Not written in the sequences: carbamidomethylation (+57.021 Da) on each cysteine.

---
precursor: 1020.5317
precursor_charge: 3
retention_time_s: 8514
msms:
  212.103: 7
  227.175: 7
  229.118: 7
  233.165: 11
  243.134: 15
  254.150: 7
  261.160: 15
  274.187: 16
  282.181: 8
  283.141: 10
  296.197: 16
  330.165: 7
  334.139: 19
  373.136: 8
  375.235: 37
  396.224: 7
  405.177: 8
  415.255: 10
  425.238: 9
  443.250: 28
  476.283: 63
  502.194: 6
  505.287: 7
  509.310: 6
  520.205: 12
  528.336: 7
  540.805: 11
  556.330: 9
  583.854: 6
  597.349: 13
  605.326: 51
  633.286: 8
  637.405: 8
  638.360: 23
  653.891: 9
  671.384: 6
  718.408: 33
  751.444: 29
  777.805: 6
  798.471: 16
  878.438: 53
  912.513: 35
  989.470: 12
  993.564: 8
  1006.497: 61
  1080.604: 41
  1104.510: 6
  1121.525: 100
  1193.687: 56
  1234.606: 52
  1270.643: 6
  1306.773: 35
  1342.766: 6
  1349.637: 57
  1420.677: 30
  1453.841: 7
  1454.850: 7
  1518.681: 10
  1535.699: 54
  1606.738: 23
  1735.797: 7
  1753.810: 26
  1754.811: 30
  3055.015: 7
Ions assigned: 274.19 [y2 +VR], 375.24 [y3 +T], 476.28 [y4 +T], 605.33 [y5 +E], 718.41 [y6 +I], 878.44 [y7 +C], 1006.50 [y8 +Q], 1121.53 [y9 +D], 1234.61 [y10 +L], 1349.64 [y11 +D], 1420.68 [y12 +A], 1535.70 [y13 +D], 1606.74 [y14 +A], 1753.81 [y15 +F], 443.25 [b4], 556.33 [b5 +L], 798.47 [b8 +GGK], 912.51 [b9 +N], 505.29 [b10^2+ +P], 1080.60 [b11 +A], 540.81 [b11^2+], 1193.69 [b12 +L], 597.35 [b12^2+], 1306.77 [b13 +I], 653.89 [b13^2+], 1453.84 [b14 +F], 989.47 [y8-NH3], 1518.68 [y13-NH3], 1735.80 [y15-H2O], 296.20 [b3-H2O], 425.24 [b4-H2O], 415.26 [a4], 528.34 [a5], 212.10 [internal NP], 227.18 [internal LI], 229.12 [internal DL], 233.17 [internal IF-CO], 243.13 [internal LE], 261.16 [internal IF], 282.18 [internal PAL], 283.14 [internal NPA], 330.17 [internal SLE], 334.14 [internal FAD], 373.14 [internal ADAD], 396.22 [internal NPAL], 405.18 [internal FADA], 1454.85 [b14 13C], 1754.81 [y15 13C]
Peptide matches:
1. LSLELGGKNPALIFADADLDQCIETTVR (99%)
Chemical formula: C133H219N35O45S
Theoretical neutral mass: 3058.5645 Da
Precursor error: +2.9 ppm
Explained intensity: 89%
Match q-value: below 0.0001
Taxon: Dicentrarchus labrax
Residues whose order the peaks leave open: L1-E4, G6-K8, V27-R28

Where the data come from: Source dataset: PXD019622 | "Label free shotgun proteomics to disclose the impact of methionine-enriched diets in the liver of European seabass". Species: Dicentrarchus labrax. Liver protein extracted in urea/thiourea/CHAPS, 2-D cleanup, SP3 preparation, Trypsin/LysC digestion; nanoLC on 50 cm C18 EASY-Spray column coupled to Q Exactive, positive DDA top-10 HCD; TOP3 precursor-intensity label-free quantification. Sample conditions: material: liver; time: 85 days of feeding. Protease used: trypsin. What were the spectra measured on? Q Exactive.